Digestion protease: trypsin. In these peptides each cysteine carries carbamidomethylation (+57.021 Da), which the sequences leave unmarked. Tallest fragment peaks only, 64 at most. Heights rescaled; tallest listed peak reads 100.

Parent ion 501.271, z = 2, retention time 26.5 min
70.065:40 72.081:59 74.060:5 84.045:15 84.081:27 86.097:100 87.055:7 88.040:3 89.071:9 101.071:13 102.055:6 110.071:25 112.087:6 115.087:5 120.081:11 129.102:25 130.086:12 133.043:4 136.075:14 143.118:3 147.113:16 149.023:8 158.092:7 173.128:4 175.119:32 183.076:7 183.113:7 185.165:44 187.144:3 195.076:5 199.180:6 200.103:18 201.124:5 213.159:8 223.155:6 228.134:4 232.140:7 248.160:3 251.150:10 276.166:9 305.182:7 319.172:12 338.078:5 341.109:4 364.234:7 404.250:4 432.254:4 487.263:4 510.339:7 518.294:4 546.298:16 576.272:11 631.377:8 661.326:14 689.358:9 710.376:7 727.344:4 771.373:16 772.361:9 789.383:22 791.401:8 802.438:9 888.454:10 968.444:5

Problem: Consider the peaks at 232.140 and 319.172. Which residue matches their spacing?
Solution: Gap: 87.032 | Match: serine (S) | Residue mass: 87.032

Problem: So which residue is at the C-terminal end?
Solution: Arginine [R].

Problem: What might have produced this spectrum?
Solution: LVQDNLSGR
Conf.: 0.99

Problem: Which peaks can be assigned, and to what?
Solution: y1 at 175.119, y2 at 232.140, y3 at 319.172, y4 at 432.254, y5 at 546.298, y6 at 661.326, y7 at 789.383, y8 at 888.454, b2 at 213.159, y1-NH3 at 158.092, y7-H2O at 771.373, y7-NH3 at 772.361, a2 at 185.165, internal LS-CO at 173.128, internal LS-H2O at 183.113, internal LS at 201.124, internal VQ at 228.134, imm(V) at 72.081, imm(Q-NH3) at 84.045, imm(L/I) at 86.097, imm(N) at 87.055, imm(D) at 88.040, imm(Q) at 101.071, imm(R-NH3) at 112.087